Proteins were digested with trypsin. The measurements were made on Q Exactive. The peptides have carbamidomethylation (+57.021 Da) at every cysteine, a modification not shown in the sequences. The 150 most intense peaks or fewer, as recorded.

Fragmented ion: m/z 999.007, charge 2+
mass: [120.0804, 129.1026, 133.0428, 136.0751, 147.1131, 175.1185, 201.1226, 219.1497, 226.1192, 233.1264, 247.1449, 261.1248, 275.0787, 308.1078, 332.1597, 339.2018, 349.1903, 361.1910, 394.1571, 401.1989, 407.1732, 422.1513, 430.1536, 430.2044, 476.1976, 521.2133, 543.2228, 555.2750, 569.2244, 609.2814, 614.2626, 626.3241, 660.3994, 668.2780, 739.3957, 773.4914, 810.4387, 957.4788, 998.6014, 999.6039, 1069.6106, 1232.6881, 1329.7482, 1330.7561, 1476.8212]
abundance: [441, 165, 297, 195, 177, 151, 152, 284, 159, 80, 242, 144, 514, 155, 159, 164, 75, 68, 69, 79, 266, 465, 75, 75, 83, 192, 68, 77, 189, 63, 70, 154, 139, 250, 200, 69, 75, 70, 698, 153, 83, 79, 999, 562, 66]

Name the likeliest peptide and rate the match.
VFCNFPYAPQLSEALIK
ID confidence: 90%

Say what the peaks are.
147.1131 (y1+) | 660.3994 (y6+) | 773.4914 (y7+) | 1069.6106 (y10+) | 1232.6881 (y11+) | 1329.7482 (y12+) | 1476.8212 (y13+) | 247.1449 (b2+) | 407.1732 (b3+) | 521.2133 (b4+) | 668.2780 (b5+) | 129.1026 (y1-H2O+) | 219.1497 (a2+) | 201.1226 (int LS) | 226.1192 (int PQ) | 261.1248 (int PY) | 308.1078 (int FC) | 332.1597 (int PYA) | 339.2018 (int PQL) | 422.1513 (int FCN) | 555.2750 (int PQLSE) | 120.0804 (imm F) | 133.0428 (imm C(cam)) | 136.0751 (imm Y) | 1330.7561 (y12+ isotope)

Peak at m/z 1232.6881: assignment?
The peak at m/z 1232.6881 comes from y11+, that is, the last 11 residues (YAPQLSEALIK), charge 1+.

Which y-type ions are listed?
y1, y6, y7, y10, y11, y12 and y13.

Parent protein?
Ubiquitin conjugation factor E4 A (Ube4a, Q6P7A2), residues 708 to 724.

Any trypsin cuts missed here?
Missed sites: 0.